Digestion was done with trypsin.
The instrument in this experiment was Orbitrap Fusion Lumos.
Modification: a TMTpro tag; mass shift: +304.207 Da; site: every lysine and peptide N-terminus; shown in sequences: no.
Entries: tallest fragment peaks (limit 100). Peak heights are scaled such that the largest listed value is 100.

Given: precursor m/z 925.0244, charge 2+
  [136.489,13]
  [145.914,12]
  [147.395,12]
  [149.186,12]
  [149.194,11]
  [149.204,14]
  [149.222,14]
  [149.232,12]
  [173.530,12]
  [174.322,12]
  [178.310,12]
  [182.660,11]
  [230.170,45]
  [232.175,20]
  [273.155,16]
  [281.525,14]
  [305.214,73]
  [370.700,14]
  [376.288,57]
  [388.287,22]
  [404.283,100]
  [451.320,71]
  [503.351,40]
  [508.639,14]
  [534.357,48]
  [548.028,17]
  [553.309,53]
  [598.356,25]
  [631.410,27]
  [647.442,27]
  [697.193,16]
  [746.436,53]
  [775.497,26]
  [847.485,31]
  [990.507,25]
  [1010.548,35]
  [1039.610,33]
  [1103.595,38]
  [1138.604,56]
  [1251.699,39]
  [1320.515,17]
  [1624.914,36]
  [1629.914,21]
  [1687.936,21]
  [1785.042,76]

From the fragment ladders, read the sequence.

At charge 2+, a precursor m/z of 925.0244 gives a neutral mass of 1848.034 Da.

b ladder, read from the N-terminal end, beginning with a proton (1.007):
b1 404.283: +403.276 = V with the terminal +304.21
b2 503.351: +99.068 = V
b3 631.410: +128.059 = Q
b4 746.436: +115.026 = D
b5 847.485: +101.049 = T
b6 1010.548: +163.063 = Y
b7 1138.604: +128.056 = Q
b8 1251.699: +113.095 = L/I
End of the b ladder to MH+ - H2O: 579.33 = a gap consistent with K(+304.21) + M(+15.99)

The steps fix VVQDTYQL[579.33 Da], where a mass stands for residues that they leave open. I and L are not distinguished.

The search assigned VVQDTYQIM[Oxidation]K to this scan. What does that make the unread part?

M[Oxidation]K[TMTpro] weighs 579.338, for the gap of 579.33.
The whole peptide comes to 1848.031 Da, against 1848.034 measured.

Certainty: firm
Annotation:
451.32 → y1
598.36 → y2
404.28 → b1
503.35 → b2
631.41 → b3
746.44 → b4
847.49 → b5
1010.55 → b6
1138.60 → b7
1251.70 → b8
534.36 → y2-CH4SO
647.44 → y3-CH4SO
775.50 → y4-CH4SO
1039.61 → y6-CH4SO
376.29 → a1
305.21 → whole tag